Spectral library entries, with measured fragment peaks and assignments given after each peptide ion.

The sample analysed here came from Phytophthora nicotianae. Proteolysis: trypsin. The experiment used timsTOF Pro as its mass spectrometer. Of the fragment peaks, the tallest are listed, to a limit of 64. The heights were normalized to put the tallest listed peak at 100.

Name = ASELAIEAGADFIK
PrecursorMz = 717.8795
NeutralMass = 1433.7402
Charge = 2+
| Product m/z | Int. | annotation |
| :-: | :-: | :-: |
| 270.110 | 10 | b3-H2O |
| 288.121 | 6 | b3 |
| 300.161 | 2 |  |
| 313.160 | 2 |  |
| 359.155 | 2 |  |
| 363.170 | 2 |  |
| 383.195 | 11 | b4-H2O |
| 399.212 | 5 |  |
| 401.204 | 11 | b4 |
| 410.270 | 2 |  |
| 426.175 | 3 |  |
| 427.229 | 10 |  |
| 454.234 | 15 | b5-H2O |
| 470.444 | 2 |  |
| 472.241 | 24 | b5 |
| 475.240 | 2 |  |
| 476.187 | 2 |  |
| 485.266 | 2 |  |
| 493.296 | 2 |  |
| 496.272 | 3 |  |
| 500.286 | 2 |  |
| 514.293 | 3 |  |
| 518.281 | 2 |  |
| 522.296 | 9 | y4 |
| 528.282 | 2 |  |
| 541.271 | 2 |  |
| 557.263 | 4 |  |
| 564.249 | 4 |  |
| 568.335 | 2 |  |
| 573.239 | 4 |  |
| 583.275 | 3 |  |
| 585.329 | 6 | b6 |
| 591.239 | 4 |  |
| 593.332 | 3 | y5 |
| 598.339 | 2 |  |
| 601.288 | 7 |  |
| 629.303 | 3 |  |
| 641.322 | 2 |  |
| 650.355 | 44 | y6 |
| 656.368 | 2 |  |
| 661.316 | 2 |  |
| 676.510 | 2 |  |
| 686.386 | 5 |  |
| 699.374 | 2 |  |
| 704.332 | 10 |  |
| 714.376 | 4 | b7 |
| 721.395 | 43 | y7 |
| 721.476 | 2 |  |
| 769.394 | 3 |  |
| 818.391 | 4 |  |
| 832.420 | 3 | y8-H2O |
| 834.431 | 3 |  |
| 850.433 | 93 | y8 |
| 885.459 | 3 |  |
| 888.452 | 5 |  |
| 927.469 | 2 |  |
| 963.520 | 100 | y9 |
| 1017.538 | 3 | y10-NH3 |
| 1034.553 | 91 | y10 |
| 1036.554 | 9 |  |
| 1111.598 | 2 |  |
| 1147.656 | 18 | y11 |
| 1276.679 | 4 | y12 |
| 1416.748 | 5 |  |
Match confidence: very high, 99%

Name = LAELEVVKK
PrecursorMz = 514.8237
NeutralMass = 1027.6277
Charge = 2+
| Product m/z | Int. | annotation |
| :-: | :-: | :-: |
| 177.494 | 1 |  |
| 275.211 | 8 | y2 |
| 315.182 | 8 |  |
| 370.203 | 14 |  |
| 441.275 | 10 | int(LEVV) |
| 471.238 | 14 |  |
| 473.354 | 2 | y4 |
| 485.261 | 12 |  |
| 493.274 | 10 |  |
| 495.842 | 3 |  |
| 516.576 | 3 |  |
| 525.283 | 11 |  |
| 542.277 | 7 |  |
| 584.380 | 16 | y5-H2O |
| 602.379 | 85 | y5 |
| 609.256 | 1 |  |
| 614.349 | 16 |  |
| 623.342 | 7 |  |
| 647.322 | 7 |  |
| 655.375 | 15 | b6 |
| 663.385 | 16 |  |
| 715.476 | 40 | y6 |
| 737.445 | 15 |  |
| 826.186 | 2 |  |
| 844.523 | 100 | y7 |
| 860.161 | 2 |  |
| 863.394 | 8 |  |
| 875.518 | 5 |  |
| 915.541 | 13 | y8 |
| 950.952 | 2 |  |
| 1068.463 | 2 |  |
Match confidence: very high, 99%

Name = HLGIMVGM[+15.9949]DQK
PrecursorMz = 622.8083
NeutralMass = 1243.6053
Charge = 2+
| Product m/z | Int. | annotation |
| :-: | :-: | :-: |
| 223.156 | 2 | a2 |
| 251.147 | 2 | b2 |
| 360.103 | 1 |  |
| 393.263 | 2 |  |
| 440.682 | 1 |  |
| 448.159 | 1 |  |
| 484.198 | 1 |  |
| 524.300 | 1 |  |
| 537.241 | 1 | y4 |
| 545.228 | 1 |  |
| 549.266 | 1 |  |
| 554.284 | 2 | y10++ |
| 563.220 | 1 |  |
| 582.327 | 1 |  |
| 587.834 | 2 |  |
| 591.314 | 3 |  |
| 594.263 | 2 | y5 |
| 651.355 | 3 | b6 |
| 658.291 | 1 |  |
| 693.320 | 1 | y6 |
| 720.346 | 1 |  |
| 742.239 | 1 |  |
| 824.364 | 2 | y7 |
| 826.336 | 2 |  |
| 855.424 | 1 | b8 |
| 873.449 | 1 | y8-CH4SO |
| 880.350 | 3 |  |
| 930.492 | 1 |  |
| 951.617 | 1 |  |
| 967.385 | 3 |  |
| 970.456 | 2 | b9 |
| 976.476 | 1 | y9-H2O |
| 994.470 | 12 | y9 |
| 996.464 | 4 |  |
| 1107.620 | 2 |  |
| 1114.447 | 1 |  |
| 1167.540 | 1 |  |
| 1180.617 | 11 |  |
| 1226.600 | 4 |  |
| 1244.612 | 100 | precursor |
| 1249.160 | 2 |  |
Match confidence: very high, 99%

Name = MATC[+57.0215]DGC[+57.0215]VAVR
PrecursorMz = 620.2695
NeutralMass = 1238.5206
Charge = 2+
| Product m/z | Int. | annotation |
| :-: | :-: | :-: |
| 304.135 | 3 | b3 |
| 315.119 | 4 |  |
| 325.151 | 2 |  |
| 345.228 | 8 | y3 |
| 367.159 | 3 |  |
| 377.114 | 4 | int(TC[+57.0215]D) |
| 379.120 | 3 |  |
| 405.172 | 2 |  |
| 427.253 | 4 |  |
| 444.296 | 7 | y4 |
| 446.131 | 4 |  |
| 448.158 | 2 |  |
| 456.251 | 2 |  |
| 464.163 | 2 | b4 |
| 480.213 | 2 |  |
| 520.735 | 2 |  |
| 539.278 | 6 |  |
| 545.740 | 6 | y10-H2O++ |
| 547.781 | 5 |  |
| 549.181 | 3 |  |
| 569.773 | 2 |  |
| 579.194 | 3 | b5 |
| 590.741 | 2 |  |
| 604.324 | 8 | y5 |
| 612.823 | 2 |  |
| 618.213 | 4 | b6-H2O |
| 637.215 | 7 |  |
| 654.657 | 2 |  |
| 657.325 | 3 |  |
| 661.344 | 43 | y6 |
| 663.346 | 4 |  |
| 665.235 | 2 |  |
| 667.223 | 3 |  |
| 668.331 | 6 |  |
| 751.235 | 2 |  |
| 776.375 | 76 | y7 |
| 778.180 | 2 |  |
| 783.354 | 7 |  |
| 784.353 | 16 |  |
| 787.366 | 3 |  |
| 834.342 | 2 |  |
| 896.440 | 4 |  |
| 897.443 | 18 |  |
| 918.396 | 5 | y8-H2O |
| 936.408 | 67 | y8 |
| 938.500 | 2 |  |
| 976.388 | 6 |  |
| 980.479 | 3 |  |
| 997.491 | 3 |  |
| 998.478 | 20 |  |
| 1007.468 | 5 |  |
| 1035.531 | 2 |  |
| 1037.452 | 100 | y9 |
| 1039.466 | 4 |  |
| 1090.476 | 3 | y10-H2O |
| 1095.549 | 85 |  |
| 1108.486 | 23 | y10 |
| 1183.588 | 5 |  |
| 1204.462 | 7 |  |
| 1221.545 | 67 |  |
| 1222.526 | 8 |  |
| 1239.530 | 21 | precursor |
| 1241.534 | 30 |  |
| 1876.757 | 3 |  |
Match confidence: very high, 99%